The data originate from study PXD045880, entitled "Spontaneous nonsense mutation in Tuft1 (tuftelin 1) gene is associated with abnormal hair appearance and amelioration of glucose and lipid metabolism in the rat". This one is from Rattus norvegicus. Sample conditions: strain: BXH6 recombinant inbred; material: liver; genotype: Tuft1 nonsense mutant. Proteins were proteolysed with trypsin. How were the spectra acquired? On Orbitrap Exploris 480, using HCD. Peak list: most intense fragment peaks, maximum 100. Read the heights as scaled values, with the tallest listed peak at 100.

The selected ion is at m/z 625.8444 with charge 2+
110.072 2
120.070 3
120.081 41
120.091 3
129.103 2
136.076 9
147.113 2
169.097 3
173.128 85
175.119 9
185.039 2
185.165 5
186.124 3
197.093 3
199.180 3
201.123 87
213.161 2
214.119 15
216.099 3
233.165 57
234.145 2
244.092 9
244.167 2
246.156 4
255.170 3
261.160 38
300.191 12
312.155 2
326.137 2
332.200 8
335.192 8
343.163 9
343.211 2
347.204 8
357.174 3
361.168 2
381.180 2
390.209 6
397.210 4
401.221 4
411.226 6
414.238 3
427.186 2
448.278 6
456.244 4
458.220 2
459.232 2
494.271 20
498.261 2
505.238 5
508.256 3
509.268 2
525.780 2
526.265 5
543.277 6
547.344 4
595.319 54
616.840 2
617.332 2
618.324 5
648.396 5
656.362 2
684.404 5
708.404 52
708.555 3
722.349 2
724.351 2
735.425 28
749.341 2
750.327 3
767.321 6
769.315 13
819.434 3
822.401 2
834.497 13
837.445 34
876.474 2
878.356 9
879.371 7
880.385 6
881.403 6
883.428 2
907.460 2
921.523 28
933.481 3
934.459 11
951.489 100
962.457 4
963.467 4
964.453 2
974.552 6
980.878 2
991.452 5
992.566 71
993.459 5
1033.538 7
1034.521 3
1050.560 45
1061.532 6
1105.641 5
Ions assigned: 175.119 [y1], 246.156 [y2], 347.204 [y3], 494.271 [y4], 595.319 [y5], 708.404 [y6], 837.445 [y7], 951.489 [y8], 1050.560 [y9], 525.780 [y9^2], 201.123 [b2], 300.191 [b3], 414.238 [b4], 543.277 [b5], 656.362 [b6], 819.434 [y7-H2O], 933.481 [y8-H2O], 934.459 [y8-NH3], 1033.538 [y9-NH3], 397.210 [b4-NH3], 173.128 [a2], 616.840 [precursor-H2O^2], 617.332 [precursor-NH3^2], 185.165 [LV-CO internal], 186.124 [VN-CO internal], 213.161 [LV internal], 214.119 [VN internal], 216.099 [NE-CO internal], 244.092 [NE internal], 343.163 [VNE internal], 357.174 [NEL internal], 456.244 [LVNE internal], 120.081 [imm(F)]
Proposed peptide: SLVNELTFTAR
Probability: 0.99
PTMs: none
Formula: C55H91N15O18
Precursor mass error: +6.1 ppm
Explained intensity: 58%
Bond coverage: 9 of 10
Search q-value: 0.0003
Source protein: Delta(3,5)-Delta(2,4)-dienoyl-CoA isomerase, mitochondrial (Ech1, Q62651)
Species: Rattus norvegicus
Order taken from the database: S1-L2
Probably mixed in: ADRDQYELLC(+45.99)LDNTR (3+), giving 390.209 [y3], 505.238 [y4], 618.324 [y5], 767.321 [y6], 991.452 [b8]